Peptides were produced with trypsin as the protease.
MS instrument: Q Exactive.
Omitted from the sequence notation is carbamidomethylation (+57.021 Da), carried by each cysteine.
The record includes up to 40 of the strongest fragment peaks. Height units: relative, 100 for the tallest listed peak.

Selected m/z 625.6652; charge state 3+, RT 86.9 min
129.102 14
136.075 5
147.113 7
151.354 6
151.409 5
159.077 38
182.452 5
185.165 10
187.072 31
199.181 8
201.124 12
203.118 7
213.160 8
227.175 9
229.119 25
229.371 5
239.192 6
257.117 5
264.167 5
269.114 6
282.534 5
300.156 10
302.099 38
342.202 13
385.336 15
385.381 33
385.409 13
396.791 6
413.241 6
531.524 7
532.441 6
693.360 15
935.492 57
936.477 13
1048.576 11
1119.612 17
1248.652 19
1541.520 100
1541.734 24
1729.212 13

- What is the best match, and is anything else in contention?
  DADIIVEAILETMDAKK
Estimated probability: 99%
Other contenders: -

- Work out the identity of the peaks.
  129.102 is y1-H2O; 147.113 is y1; 159.077 is a2; 187.072 is b2; 300.156 is ADI internal; 302.099 is b3; 342.202 is DII internal; 413.241 is ADII internal; 693.360 is y6; 935.492 is y8; 1048.576 is y9; 1119.612 is y10; 1248.652 is y11

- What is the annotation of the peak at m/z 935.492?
  m/z 935.492 corresponds to y8, i.e. the last 8 residues (LETMDAKK), charge 1+.

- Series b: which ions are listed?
  b2 and b3.

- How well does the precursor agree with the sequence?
  Taking 625.6642 as the calculated m/z, the error equals +1.6 ppm.

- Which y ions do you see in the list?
  y1, y6, y8, y9, y10 and y11.